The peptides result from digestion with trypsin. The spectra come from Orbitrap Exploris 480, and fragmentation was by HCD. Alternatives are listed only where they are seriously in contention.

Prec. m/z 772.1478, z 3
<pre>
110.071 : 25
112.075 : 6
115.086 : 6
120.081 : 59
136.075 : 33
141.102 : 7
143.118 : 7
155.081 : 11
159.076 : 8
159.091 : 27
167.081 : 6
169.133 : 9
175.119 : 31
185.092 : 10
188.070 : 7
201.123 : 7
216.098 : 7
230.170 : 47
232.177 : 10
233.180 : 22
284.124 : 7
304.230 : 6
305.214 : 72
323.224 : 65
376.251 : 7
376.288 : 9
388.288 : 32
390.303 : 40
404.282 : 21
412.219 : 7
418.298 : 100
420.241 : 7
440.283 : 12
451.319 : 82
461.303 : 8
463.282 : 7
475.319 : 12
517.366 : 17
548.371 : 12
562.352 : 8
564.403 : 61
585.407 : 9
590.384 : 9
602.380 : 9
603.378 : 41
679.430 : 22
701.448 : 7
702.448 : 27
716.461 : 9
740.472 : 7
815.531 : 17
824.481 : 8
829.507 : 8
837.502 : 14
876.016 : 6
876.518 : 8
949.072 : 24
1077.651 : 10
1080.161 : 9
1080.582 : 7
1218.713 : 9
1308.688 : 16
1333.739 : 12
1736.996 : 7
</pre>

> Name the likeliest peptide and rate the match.
1. [TMTpro]-IPSVQINFK[TMTpro]DLK[TMTpro] (confidence 99%)

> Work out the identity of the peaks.
451.319	y1
564.403	y2
679.430	y3
949.072	y11 2+
418.298	b1
602.380	b3
701.448	b4
829.507	b5
876.016	b10 2+
390.303	a1
412.219	PSVQ internal
120.081	Imm-F
305.214	whole tag
876.518	b10 2+ isotope

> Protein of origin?
Apolipoprotein B-100 (APOB, P04114), residues 2626 to 2637.